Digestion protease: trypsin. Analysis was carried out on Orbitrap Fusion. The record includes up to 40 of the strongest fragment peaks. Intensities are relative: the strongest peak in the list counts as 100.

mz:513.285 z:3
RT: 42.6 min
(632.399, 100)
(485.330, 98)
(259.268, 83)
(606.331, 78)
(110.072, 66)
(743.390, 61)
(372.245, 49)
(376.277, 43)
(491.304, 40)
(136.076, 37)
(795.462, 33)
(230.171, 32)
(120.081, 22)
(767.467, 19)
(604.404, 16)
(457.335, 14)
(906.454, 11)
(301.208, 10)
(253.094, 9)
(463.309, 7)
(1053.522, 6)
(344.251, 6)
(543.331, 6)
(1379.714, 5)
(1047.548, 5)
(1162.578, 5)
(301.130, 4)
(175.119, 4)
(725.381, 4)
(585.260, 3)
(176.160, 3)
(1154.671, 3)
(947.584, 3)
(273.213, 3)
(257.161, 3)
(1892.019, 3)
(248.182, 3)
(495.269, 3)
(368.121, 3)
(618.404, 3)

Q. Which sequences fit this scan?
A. [TMT6plex]-AAIFYHN[Deamidated]DK[TMT6plex]
Probability correct: 0.99

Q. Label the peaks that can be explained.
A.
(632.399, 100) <b4>
(485.330, 98) <b3>
(259.268, 83) <none>
(606.331, 78) <y3>
(110.072, 66) <imm(H)>
(743.390, 61) <y4>
(372.245, 49) <b2>
(376.277, 43) <y1>
(491.304, 40) <y2>
(136.076, 37) <imm(Y)>
(795.462, 33) <b5>
(230.171, 32) <intact tag>
(120.081, 22) <imm(F)>
(767.467, 19) <a5>
(604.404, 16) <a4>
(457.335, 14) <a3>
(906.454, 11) <y5>
(301.208, 10) <b1>
(253.094, 9) <HN[Deamidated] internal>
(463.309, 7) <none>
(1053.522, 6) <y6>
(344.251, 6) <a2>
(543.331, 6) <none>
(1379.714, 5) <none>
(1047.548, 5) <b7>
(1162.578, 5) <b8>
(301.130, 4) <YH internal>
(175.119, 4) <none>
(725.381, 4) <y4-H2O>
(585.260, 3) <none>
(176.160, 3) <none>
(1154.671, 3) <none>
(947.584, 3) <none>
(273.213, 3) <a1>
(257.161, 3) <none>
(1892.019, 3) <none>
(248.182, 3) <none>
(495.269, 3) <none>
(368.121, 3) <HN[Deamidated]D internal>
(618.404, 3) <none>

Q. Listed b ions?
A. b1, b2, b3, b4, b5, b7 and b8.

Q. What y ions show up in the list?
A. y1, y2, y3, y4, y5 and y6.

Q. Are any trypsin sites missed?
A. None were missed.

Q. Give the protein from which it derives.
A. Peptide methionine sulfoxide reductase MsrA (msrA, P54154), residues 99 to 107.